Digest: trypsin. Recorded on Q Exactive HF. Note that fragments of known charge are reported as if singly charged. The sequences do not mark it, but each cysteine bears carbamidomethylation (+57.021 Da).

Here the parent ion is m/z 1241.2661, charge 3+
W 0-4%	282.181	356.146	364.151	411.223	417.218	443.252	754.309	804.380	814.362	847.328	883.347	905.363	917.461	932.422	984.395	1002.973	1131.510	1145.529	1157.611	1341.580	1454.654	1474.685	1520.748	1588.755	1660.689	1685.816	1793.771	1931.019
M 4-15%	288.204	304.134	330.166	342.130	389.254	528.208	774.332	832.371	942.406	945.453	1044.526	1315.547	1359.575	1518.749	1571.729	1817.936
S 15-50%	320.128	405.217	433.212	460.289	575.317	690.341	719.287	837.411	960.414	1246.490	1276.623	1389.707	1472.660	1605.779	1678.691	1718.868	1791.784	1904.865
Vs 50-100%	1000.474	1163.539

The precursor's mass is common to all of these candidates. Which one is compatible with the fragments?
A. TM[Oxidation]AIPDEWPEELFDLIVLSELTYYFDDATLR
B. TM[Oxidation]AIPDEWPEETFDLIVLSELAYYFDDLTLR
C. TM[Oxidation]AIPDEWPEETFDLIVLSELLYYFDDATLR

TM[Oxidation]AIPDEWPEETFDLIVLSELLYYFDDATLR, labeled C. The counts of b and y ions that match are 13 for A, 17 for B and 23 for C.

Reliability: 0.99
Labelled peaks: 1163.54 = y_9 | 1000.47 = y_8 | 1276.62 = y_10 | 433.21 = b_4 | 320.13 = b_3 | 837.41 = y_7 | 960.41 = b_8 | 1605.78 = y_13 | 1791.78 = b_15 | 1389.71 = y_11 | 1678.69 = b_14 | 405.22 = a_4 | 575.32 = y_5 | 460.29 = y_4 | 719.29 = int. PEETFD | 1718.87 = y_14 | 1904.87 = b_16 | 690.34 = y_6 | 1817.94 = y_15 | 774.33 = b_7 | 389.25 = y_3 | 1518.75 = y_12 | 942.41 = b_8-H2O | 528.21 = int. PDEW | 1315.55 = b_11 | 342.13 = int. PDE | 288.20 = y_2 | 330.17 = int. LSE | 1660.69 = b_14-H2O | 1145.53 = y_9-H2O | 443.25 = int. LSEL | 932.42 = a_8 | 364.15 = int. TFD | 1931.02 = y_16 | 356.15 = int. PEE | 282.18 = int. AIP | 754.31 = int. PDEWPE | 1588.76 = y_13-NH3